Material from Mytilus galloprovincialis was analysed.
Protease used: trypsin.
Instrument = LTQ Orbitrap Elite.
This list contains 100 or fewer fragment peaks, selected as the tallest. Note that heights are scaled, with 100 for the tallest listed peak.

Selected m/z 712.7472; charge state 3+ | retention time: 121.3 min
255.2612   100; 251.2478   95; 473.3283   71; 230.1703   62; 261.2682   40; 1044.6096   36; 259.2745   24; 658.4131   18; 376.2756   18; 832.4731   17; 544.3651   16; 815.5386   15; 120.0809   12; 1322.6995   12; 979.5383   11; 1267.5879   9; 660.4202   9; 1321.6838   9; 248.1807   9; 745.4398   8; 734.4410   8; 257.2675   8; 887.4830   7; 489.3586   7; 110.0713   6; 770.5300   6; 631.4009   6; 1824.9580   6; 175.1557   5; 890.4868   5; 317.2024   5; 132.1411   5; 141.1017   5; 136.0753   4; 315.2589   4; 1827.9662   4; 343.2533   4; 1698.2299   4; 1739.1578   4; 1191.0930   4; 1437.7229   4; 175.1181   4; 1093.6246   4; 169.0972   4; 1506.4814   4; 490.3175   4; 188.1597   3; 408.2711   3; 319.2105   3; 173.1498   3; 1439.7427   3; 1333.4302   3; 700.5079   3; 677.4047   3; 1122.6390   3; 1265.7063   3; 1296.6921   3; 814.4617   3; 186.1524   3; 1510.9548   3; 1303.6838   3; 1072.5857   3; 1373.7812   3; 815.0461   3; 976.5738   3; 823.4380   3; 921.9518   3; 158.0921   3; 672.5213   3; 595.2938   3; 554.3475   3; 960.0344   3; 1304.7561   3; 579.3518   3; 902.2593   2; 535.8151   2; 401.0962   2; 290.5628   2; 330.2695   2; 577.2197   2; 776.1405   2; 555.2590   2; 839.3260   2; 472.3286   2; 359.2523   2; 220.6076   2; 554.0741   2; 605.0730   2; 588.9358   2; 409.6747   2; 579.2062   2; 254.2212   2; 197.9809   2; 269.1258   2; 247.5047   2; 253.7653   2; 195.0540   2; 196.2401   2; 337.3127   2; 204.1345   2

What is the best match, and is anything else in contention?
1. (+229.16)-LK(+229.16)N(+0.98)GGDIFSSNAPK(+229.16) (99%)

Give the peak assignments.
120.0809 → F immonium
230.1703 → cleaved tag
315.2589 → a1
343.2533 → b1
359.2523 → y1-17
376.2756 → y1
408.2711 → b3^2
473.3283 → y2
544.3651 → y3
579.3518 → b7^2
658.4131 → y4
672.5213 → a2
700.5079 → b2
745.4398 → y5
814.4617 → y6-18
815.5386 → b3
832.4731 → y6
979.5383 → y7
1044.6096 → b6
1303.6838 → y11-18
1304.7561 → b8
1321.6838 → y11
1373.7812 → b9-18